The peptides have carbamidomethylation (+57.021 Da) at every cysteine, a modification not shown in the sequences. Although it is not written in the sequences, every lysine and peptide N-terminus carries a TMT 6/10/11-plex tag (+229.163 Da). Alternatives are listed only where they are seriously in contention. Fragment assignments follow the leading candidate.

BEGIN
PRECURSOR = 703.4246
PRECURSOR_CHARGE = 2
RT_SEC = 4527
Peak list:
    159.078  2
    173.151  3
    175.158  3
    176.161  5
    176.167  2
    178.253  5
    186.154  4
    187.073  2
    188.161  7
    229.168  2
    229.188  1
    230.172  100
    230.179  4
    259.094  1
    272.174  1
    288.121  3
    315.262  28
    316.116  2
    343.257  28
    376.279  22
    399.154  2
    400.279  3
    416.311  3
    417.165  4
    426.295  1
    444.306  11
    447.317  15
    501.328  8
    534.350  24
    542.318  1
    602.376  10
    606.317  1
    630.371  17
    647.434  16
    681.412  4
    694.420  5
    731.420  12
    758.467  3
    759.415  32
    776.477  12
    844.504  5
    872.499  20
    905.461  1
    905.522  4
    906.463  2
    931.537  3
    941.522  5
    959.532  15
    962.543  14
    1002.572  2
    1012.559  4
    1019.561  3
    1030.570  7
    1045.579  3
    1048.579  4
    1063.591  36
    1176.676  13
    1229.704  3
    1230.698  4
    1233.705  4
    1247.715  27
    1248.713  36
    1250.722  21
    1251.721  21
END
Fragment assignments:
m/z 376.279: y1+
m/z 447.317: y2+
m/z 534.350: y3+
m/z 647.434: y4+
m/z 776.477: y5+
m/z 905.522: y6+
m/z 962.543: y7+
m/z 1063.591: y8+
m/z 343.257: b1+
m/z 444.306: b2+
m/z 501.328: b3+
m/z 630.371: b4+
m/z 759.415: b5+
m/z 872.499: b6+
m/z 959.532: b7+
m/z 1030.570: b8+
m/z 758.467: y5-H2O+
m/z 1045.579: y8-H2O+
m/z 426.295: b2-H2O+
m/z 941.522: b7-H2O+
m/z 1012.559: b8-H2O+
m/z 315.262: a1+
m/z 416.311: a2+
m/z 602.376: a4+
m/z 731.420: a5+
m/z 844.504: a6+
m/z 931.537: a7+
m/z 1002.572: a8+
m/z 694.420: precursor-H2O++
m/z 159.078: int TG
m/z 187.073: int GE
m/z 259.094: int EE
m/z 288.121: int TGE
m/z 316.116: int GEE
m/z 417.165: int TGEE
m/z 230.172: tag ion
Call: ITGEELSAK (high, 99%)
Mods: only the fixed ones | Elemental formula: C56[13C]8H110N12[15N]2O20 | Monoisotopic mass: 1404.8230 Da | Precursor mass error: +8.3 ppm | Bond coverage: 8 of 8 | Protein: Metal-dependent carboxypeptidase (Dhaf_2889, B8FXJ3) | Organism: Desulfitobacterium hafniense

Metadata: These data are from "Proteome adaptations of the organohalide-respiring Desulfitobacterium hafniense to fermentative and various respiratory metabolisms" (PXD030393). The sample is from Desulfitobacterium hafniense DCB-2. Conditions of this sample: strain: DCB-2; material: cells; extract: OFF-Gel peptide fraction; fraction: 02. Proteins were proteolysed with trypsin. Mass spectrometer: Orbitrap Fusion Lumos. Fragmentation method: HCD.